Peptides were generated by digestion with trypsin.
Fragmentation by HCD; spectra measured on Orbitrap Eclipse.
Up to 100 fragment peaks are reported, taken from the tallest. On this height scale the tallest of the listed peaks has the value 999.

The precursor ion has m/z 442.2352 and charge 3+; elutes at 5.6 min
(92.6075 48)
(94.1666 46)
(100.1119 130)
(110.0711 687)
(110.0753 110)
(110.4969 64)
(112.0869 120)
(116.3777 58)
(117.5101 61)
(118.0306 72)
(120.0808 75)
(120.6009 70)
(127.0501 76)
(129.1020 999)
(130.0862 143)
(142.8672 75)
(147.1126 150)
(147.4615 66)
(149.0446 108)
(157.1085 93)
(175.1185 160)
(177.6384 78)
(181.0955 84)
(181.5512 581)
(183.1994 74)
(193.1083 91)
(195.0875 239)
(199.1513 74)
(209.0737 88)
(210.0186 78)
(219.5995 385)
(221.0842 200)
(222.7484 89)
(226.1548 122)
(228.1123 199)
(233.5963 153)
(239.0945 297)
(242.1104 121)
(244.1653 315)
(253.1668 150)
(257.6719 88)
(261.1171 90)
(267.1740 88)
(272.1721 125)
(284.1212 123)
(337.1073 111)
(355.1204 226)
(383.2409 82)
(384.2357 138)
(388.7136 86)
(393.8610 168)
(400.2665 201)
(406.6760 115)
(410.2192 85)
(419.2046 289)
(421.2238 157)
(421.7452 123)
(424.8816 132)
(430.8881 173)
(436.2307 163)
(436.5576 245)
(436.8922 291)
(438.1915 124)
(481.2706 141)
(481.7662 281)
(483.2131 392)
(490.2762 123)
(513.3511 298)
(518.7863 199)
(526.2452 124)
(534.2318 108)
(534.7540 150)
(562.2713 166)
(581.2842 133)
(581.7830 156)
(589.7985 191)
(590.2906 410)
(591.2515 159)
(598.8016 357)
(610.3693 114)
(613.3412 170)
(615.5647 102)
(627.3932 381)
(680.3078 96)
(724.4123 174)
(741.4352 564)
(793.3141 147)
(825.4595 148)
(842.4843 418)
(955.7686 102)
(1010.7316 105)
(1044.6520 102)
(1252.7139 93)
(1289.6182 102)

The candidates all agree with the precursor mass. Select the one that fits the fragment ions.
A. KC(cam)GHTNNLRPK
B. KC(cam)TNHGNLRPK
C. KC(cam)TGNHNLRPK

KC(cam)GHTNNLRPK (A). Matching the b and y ions to the spectrum gives 15 for A, 9 for B and 9 for C.

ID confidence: 99%
Identified fragments: 129.1020 [y1-H2O] | 110.0711 [immonium H] | 741.4352 [y6] | 842.4843 [y7] | 590.2906 [y10-NH3++] | 483.2131 [b4] | 627.3932 [y5] | 598.8016 [y10++] | 244.1653 [y2] | 513.3511 [y4] | 436.8922 [prec-NH3+++ iso1] | 481.7662 [y8-NH3++] | 436.5576 [prec-NH3+++] | 195.0875 [internal-GH] | 355.1204 [internal-C(cam)GH] | 400.2665 [y3] | 518.7863 [y9++] | 589.7985 [b10++] | 724.4123 [y6-NH3] | 436.2307 [prec-H2O+++] | 581.7830 [b10-NH3++ iso1] | 233.5963 [b4-NH3++] | 147.1126 [y1] | 825.4595 [y7-NH3] | 130.0862 [y1-NH3] | 481.2706 [y8-H2O++] | 384.2357 [internal-NLR] | 581.2842 [b10-NH3++] | 490.2762 [y8++] | 421.7452 [y7++] | 284.1212 [b5-NH3++] | 226.1548 [y2-H2O] | 242.1104 [b4++] | 112.0869 [immonium R-NH3] | 406.6760 [b7++] | 610.3693 [y5-NH3] | 383.2409 [y3-NH3]